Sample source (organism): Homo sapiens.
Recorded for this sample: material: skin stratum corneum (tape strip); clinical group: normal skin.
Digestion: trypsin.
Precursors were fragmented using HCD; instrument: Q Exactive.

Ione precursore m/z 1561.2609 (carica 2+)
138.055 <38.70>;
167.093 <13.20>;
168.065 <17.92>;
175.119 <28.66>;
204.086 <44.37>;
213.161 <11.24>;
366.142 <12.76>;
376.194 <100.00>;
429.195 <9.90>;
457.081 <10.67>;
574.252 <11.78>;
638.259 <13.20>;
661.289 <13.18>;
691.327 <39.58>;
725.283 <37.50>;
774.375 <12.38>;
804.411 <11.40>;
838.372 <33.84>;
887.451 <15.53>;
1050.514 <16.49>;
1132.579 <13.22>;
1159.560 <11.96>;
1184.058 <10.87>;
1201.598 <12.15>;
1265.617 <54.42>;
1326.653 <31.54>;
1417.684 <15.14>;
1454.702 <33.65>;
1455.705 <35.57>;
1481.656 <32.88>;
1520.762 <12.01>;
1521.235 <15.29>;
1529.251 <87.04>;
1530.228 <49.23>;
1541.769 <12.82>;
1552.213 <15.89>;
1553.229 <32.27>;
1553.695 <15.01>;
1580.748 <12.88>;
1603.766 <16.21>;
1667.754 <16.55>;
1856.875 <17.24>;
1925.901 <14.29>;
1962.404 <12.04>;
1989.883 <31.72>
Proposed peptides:
1. VLYDAEISQIH(cam)QSVTDTNVILSM(ox)DNSR	0.90
Chemical formula: C131H213N37O49S
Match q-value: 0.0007
Protein: Keratin, type II cytoskeletal 2 epidermal (KRT2, P35908)
Observed mass: 3120.507 Da
Marked peaks: y3 at 376.194; prec-CH4SO++ at 1529.251; y11 at 1265.617; b6 at 691.327; y6 at 725.283; b12 13C at 1455.705; y7 at 838.372; b12 at 1454.702; b11 at 1326.653; y1 at 175.119; b16 at 1856.875; y9 at 1050.514; y8-CH4SO at 887.451; y13-CH4SO at 1417.684; b10 at 1132.579; y5 at 638.259; y6-CH4SO at 661.289; y14 at 1580.748; b13 at 1541.769; y7-CH4SO at 774.375; y20++ at 1159.560; y5-CH4SO at 574.252; b7 at 804.411; b2 at 213.161; DAEI internal at 429.195